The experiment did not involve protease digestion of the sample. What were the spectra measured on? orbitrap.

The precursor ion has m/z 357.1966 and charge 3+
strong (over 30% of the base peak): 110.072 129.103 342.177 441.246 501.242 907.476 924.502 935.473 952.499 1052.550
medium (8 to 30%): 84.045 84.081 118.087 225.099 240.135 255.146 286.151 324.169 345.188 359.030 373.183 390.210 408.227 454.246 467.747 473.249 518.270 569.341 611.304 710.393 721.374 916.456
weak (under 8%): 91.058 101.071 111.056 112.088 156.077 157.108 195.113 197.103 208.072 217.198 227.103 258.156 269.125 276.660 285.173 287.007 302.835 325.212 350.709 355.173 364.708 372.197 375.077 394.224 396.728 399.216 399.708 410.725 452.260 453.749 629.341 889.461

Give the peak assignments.
- 84.045: imm. E-H2O
- 84.081: imm. K-NH3
- 101.071: imm. Q
- 110.072: imm. H
- 112.088: imm. R-NH3
- 118.087: y1+
- 197.103: internal SH-CO
- 225.099: internal SH
- 255.146: y2+
- 258.156: a2+
- 269.125: b2-NH3+
- 276.660: y5-NH3++
- 285.173: y5++
- 286.151: b2+
- 324.169: y3-H2O+
- 342.177: y3+
- 345.188: a3+
- 355.173: b3-H2O+
- 364.708: b6++
- 373.183: b3+
- 399.216: b7-H2O++
- 399.708: b7-NH3++
- 408.227: b7++
- 441.246: y4+
- 452.260: internal KVSH
- 467.747: b8-H2O++
- 473.249: a4+
- 501.242: b4+
- 569.341: y5+
- 629.341: b5+
- 710.393: b6-H2O+
- 924.502: a8+
- 935.473: b8-NH3+
- 952.499: b8+

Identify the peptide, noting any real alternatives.
  RESQKVSHV: very high, 99%